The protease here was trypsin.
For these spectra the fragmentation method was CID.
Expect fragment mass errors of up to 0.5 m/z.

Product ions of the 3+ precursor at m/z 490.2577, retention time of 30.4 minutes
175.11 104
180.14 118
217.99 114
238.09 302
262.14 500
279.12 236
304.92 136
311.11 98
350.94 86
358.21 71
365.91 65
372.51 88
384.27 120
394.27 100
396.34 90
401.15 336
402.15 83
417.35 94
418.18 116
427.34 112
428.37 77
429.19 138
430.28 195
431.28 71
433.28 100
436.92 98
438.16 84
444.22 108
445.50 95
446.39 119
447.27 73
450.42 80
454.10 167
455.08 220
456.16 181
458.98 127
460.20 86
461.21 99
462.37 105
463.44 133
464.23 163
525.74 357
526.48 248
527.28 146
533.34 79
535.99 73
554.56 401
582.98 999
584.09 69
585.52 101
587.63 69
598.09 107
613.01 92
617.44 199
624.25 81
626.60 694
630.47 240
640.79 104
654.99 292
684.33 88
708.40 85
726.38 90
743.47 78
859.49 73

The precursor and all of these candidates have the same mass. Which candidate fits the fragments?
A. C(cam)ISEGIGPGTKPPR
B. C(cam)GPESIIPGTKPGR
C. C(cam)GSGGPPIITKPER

C; C(cam)GSGGPPIITKPER.

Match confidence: 99%
What each peak is: 175.11 y1; 217.99 b2; 304.92 b3; 401.15 y3; 402.15 y3 13C; 525.74 y9++; 554.56 y10++; 582.98 y11++; 626.60 y12++; 630.47 y5; 654.99 y13++; 726.38 b8 or y6-NH3; 743.47 y6